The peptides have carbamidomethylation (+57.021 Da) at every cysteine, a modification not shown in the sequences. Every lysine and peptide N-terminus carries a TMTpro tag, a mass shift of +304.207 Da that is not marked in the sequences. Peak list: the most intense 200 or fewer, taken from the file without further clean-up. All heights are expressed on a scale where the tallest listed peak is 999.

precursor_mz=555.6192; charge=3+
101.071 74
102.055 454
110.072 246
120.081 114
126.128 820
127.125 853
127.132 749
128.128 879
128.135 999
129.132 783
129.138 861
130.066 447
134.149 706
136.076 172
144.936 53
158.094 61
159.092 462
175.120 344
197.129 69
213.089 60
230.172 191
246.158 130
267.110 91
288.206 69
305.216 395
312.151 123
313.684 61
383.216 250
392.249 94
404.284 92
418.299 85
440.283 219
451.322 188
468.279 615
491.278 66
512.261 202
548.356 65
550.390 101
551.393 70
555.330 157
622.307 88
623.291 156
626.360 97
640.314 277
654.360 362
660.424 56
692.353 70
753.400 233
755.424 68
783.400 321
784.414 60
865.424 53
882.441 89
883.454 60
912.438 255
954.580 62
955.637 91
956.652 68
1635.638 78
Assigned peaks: Q immonium = 101.071 | E immonium = 102.055 | H immonium = 110.072 | tag reporter = 126.128 | tag reporter = 127.125 | tag reporter = 127.132 | tag reporter = 128.128 | tag reporter = 128.135 | tag reporter = 129.132 | tag reporter = 129.138 | tag reporter = 134.149 | Y immonium = 136.076 | y1-17 = 158.094 | W immonium = 159.092 | y1 = 175.120 | y2 = 246.158 | internal EH = 267.110 | tag ion = 305.216 | y5-17^2+ = 312.151 | y3 = 383.216 | a1 = 440.283 | b1 = 468.279 | y4 = 512.261 | y5-18 = 622.307 | y5-17 = 623.291 | a2 = 626.360 | y5 = 640.314 | b2 = 654.360 | y6 = 753.400 | b3 = 783.400 | y7-17 = 865.424 | y7 = 882.441 | b4 = 912.438
Best match: YWEELQEHAR
Confidence in the match: very high
Alternatives: none
Mass error: +4.7 ppm | Share of listed intensity explained: 83% | Backbone bonds with an ion: 9 of 9 | Source protein: Nesprin-1 (Syne1, Q6ZWR6) | Species: Mus musculus | Observed mass: 1663.836 Da | Order not shown by the fragments: none

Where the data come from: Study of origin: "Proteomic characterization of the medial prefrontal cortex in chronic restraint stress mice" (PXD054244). Species sampled: Mus musculus. The proteins underwent trypsin digestion. Instrument used: Orbitrap Fusion Lumos.